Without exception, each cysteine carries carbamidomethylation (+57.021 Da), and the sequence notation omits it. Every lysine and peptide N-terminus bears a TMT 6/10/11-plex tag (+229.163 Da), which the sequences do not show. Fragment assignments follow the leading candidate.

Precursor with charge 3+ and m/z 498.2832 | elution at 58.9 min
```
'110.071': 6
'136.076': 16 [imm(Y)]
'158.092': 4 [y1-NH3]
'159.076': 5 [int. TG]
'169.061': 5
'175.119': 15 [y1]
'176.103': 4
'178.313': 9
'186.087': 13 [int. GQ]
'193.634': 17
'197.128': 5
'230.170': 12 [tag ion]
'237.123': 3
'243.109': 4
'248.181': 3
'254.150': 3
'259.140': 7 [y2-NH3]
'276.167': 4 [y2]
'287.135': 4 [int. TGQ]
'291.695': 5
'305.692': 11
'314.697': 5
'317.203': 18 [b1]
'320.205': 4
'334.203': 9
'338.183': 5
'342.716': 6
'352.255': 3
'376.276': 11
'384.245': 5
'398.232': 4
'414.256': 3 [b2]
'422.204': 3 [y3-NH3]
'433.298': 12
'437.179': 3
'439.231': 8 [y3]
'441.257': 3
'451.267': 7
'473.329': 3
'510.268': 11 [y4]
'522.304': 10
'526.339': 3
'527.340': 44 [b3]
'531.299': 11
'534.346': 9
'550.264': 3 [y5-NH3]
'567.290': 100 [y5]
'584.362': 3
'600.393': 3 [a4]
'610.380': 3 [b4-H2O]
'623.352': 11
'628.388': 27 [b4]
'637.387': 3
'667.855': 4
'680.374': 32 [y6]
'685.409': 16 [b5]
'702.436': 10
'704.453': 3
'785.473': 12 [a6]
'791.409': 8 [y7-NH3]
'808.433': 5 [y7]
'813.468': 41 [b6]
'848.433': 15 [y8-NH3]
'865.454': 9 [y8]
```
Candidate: SPLTGQIGAYTR
Probability: 0.99
Modified residues: only the fixed ones; Formula: C63[13C]4H110N17[15N]O20; Calculated monoisotopic mass: 1491.8248 Da; Error: +2.0 ppm; Explained intensity: 67%; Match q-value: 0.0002

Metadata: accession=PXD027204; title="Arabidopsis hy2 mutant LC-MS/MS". The material is from Arabidopsis thaliana. Recorded for this sample: strain: Col-4; material: seedlings; genotype: wild type; medium: half-strength Murashige and Skoog, 1% sucrose, agar; fraction: 5. The proteins underwent trypsin digestion. Instrument: Orbitrap Fusion Lumos; fragmentation: HCD.